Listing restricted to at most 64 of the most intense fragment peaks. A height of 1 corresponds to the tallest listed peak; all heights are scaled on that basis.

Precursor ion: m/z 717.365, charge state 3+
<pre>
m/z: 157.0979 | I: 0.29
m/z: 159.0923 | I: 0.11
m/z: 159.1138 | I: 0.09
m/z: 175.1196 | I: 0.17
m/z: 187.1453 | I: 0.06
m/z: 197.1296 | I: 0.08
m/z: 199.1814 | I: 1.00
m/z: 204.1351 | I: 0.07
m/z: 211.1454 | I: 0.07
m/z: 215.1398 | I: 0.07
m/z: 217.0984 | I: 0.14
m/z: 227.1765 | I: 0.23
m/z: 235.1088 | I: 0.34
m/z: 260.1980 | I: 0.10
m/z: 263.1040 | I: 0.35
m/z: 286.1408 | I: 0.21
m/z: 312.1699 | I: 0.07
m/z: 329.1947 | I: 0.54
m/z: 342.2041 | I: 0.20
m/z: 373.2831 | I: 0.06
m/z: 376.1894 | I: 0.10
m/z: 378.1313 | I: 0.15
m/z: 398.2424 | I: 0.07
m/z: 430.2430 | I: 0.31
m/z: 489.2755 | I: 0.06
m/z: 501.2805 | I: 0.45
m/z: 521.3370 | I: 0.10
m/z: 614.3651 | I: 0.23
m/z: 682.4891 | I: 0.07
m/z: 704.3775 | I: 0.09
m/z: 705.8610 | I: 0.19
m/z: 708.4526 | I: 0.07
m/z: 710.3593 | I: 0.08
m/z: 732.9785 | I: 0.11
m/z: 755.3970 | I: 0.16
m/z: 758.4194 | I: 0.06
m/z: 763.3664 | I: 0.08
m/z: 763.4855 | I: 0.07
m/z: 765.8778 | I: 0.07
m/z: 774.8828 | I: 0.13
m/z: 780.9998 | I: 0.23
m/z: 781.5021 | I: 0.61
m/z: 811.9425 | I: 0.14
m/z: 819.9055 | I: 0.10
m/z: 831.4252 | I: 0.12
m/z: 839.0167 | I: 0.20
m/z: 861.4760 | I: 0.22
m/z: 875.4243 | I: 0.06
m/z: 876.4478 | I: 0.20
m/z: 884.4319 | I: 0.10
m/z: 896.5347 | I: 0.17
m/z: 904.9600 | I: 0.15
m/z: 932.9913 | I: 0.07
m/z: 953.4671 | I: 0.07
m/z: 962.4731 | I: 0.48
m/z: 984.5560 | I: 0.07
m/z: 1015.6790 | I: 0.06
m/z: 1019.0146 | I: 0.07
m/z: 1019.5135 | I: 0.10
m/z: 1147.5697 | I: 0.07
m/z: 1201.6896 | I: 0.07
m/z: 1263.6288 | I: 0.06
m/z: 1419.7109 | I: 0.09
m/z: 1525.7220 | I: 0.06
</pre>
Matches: no confident match

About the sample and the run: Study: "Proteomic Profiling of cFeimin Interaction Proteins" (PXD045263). The biological material was derived from Homo sapiens. Adenoviral overexpression of Flag-cFeimin in HSkMC, 48 h differentiation, anti-DYKDDDK agarose pull-down, Coomassie SDS-PAGE, gel regions 50-75 kDa and 75-150 kDa excised for in-gel digestion and LC-MS/MS on Orbitrap Fusion. Digest: trypsin. Spectra were acquired by HCD fragmentation; the instrument was Orbitrap Fusion.